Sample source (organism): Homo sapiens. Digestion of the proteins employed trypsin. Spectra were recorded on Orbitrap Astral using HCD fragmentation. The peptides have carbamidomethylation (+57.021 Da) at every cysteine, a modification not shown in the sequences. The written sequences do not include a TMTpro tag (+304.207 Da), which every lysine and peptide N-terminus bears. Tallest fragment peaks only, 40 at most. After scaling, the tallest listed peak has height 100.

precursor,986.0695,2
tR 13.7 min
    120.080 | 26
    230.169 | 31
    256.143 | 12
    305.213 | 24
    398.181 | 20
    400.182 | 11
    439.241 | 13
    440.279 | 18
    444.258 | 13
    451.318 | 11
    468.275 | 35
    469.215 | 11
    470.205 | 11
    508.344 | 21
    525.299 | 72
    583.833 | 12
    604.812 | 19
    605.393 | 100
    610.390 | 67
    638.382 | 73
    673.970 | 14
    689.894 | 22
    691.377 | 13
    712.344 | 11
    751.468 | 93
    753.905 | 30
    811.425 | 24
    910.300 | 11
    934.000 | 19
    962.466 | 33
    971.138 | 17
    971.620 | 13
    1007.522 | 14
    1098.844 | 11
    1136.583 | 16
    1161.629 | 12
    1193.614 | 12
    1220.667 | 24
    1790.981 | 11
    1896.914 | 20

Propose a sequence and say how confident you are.
YGIIPWNAFPGK [0.99]

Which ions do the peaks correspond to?
F immonium: 120.080
tag ion: 305.213
int(PWN): 398.181
a1+: 440.279
y1+: 451.318
b1+: 468.275
int(PWNA): 469.215
y2+: 508.344
b2+: 525.299
y3+: 605.393
a3+: 610.390
b3+: 638.382
b4+: 751.468
y8+: 1220.667

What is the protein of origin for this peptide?
Neuronal membrane glycoprotein M6-b (GPM6B, Q13491), residues 192 to 203.

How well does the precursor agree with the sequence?
Calculation gives m/z 986.0710, hence an error of -1.5 ppm.

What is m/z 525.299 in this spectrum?
The peak at m/z 525.299 is assigned to b2+, which represents the first 2 residues (YG), charge 1+.